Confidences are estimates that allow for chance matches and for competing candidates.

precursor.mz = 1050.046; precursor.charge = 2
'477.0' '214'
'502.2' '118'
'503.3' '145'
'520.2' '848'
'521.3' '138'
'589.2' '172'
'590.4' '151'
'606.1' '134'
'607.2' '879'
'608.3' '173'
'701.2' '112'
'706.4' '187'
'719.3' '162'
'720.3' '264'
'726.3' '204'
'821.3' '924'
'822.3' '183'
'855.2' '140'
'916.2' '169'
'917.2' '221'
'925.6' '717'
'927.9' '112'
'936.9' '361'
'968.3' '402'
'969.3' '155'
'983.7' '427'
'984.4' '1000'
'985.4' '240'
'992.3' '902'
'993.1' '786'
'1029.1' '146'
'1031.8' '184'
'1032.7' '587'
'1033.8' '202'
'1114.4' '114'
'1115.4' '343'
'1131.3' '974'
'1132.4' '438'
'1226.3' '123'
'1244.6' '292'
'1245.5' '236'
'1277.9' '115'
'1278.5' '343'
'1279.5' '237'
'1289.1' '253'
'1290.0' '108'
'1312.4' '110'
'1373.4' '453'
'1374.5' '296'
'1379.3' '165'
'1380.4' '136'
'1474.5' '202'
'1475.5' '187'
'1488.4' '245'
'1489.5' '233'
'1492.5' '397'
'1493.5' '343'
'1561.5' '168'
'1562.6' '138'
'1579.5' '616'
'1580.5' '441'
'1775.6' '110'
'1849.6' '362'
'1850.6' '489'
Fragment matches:
y5-H2O	502.2
y5	520.2
y5 M+1	521.3
y6-H2O	589.2
y6	607.2
y6 M+1	608.3
y7	720.3
b6	726.3
y8	821.3
y8 M+1	822.3
b7	855.2
y16++	925.6
b8	968.3
b8 M+1	969.3
y9	984.4
y9 M+1	985.4
y17++	992.3
y10-NH3	1114.4
b9	1115.4
y10	1131.3
y10 M+1	1132.4
y11	1244.6
y11 M+1	1245.5
b10	1278.5
b10 M+1	1279.5
y12	1373.4
y12 M+1	1374.5
b12-H2O	1474.5
b12-H2O M+1	1475.5
b12	1492.5
b12 M+1	1493.5
b13	1579.5
b13 M+1	1580.5
b15	1775.6
y16	1849.6
y16 M+1	1850.6
Plausible peptides:
1. DK[Label:13C(6)]PTYDEIFYTLSPVNGK[Label:13C(6)] (very strong, 99%)
Elemental formula: C84[13C]12H143N21O31
Calculated mass: 2098.0661 Da
Share of listed intensity explained: 70%
Observed mass: 2098.077 Da
Order not fixed by the main ion series: P3-D6, P14-V15, N16-K18

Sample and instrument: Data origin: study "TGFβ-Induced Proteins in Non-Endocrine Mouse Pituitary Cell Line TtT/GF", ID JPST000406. The biological source of the sample is Mus musculus. The sample: strain: TtT/GF; material: cultured cells; silac mix: vehicle (light) and SB431542 TGFβ receptor I inhibitor (heavy); fraction: fraction 3. The digesting enzyme was trypsin. The instrument was LTQ Orbitrap. The fragment scans are low resolution (about ±0.5 m/z).